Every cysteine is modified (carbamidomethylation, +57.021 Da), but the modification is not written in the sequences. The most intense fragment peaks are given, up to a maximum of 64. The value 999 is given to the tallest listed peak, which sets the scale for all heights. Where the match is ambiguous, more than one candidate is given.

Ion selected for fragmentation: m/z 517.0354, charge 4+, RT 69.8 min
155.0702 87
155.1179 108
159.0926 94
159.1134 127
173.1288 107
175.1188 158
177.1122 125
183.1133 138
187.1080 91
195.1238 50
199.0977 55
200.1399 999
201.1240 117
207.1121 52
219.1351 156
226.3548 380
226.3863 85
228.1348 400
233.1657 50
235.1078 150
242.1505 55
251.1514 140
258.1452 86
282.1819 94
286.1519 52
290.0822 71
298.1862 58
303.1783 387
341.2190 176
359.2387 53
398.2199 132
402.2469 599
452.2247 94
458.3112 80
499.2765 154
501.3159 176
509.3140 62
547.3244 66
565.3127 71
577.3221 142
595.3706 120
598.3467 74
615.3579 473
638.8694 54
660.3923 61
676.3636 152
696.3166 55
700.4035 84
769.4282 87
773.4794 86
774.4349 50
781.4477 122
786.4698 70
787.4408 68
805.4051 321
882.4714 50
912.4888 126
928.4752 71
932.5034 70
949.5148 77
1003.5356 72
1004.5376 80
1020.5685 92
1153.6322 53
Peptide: KDAHLFSIGAIMWHVIAR
Posterior probability: 0.90
Modifications: none | Monoisotopic mass: 2064.1091 Da | Intensity explained: 13% | Organism: Homo sapiens | Order not shown by the fragments: K1-H4, F6-I8, G9-I11, I16-A17
Ion assignments: 175.1188: y1, 577.3221: b11++, 912.4888: b8, 781.4477: y6, 595.3706: y5, 452.2247: b4, 159.0926: W immonium, 458.3112: y4, 565.3127: b5, 298.1862: y5++, 359.2387: y3, 1153.6322: b11

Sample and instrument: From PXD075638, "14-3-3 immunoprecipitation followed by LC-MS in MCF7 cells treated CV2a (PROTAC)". Taxon: Homo sapiens. Conditions of this sample: strain: MCF7; material: cells; extract: pan-14-3-3 immunoprecipitation. The peptides result from digestion with trypsin. Setup: Orbitrap Exploris 480, HCD.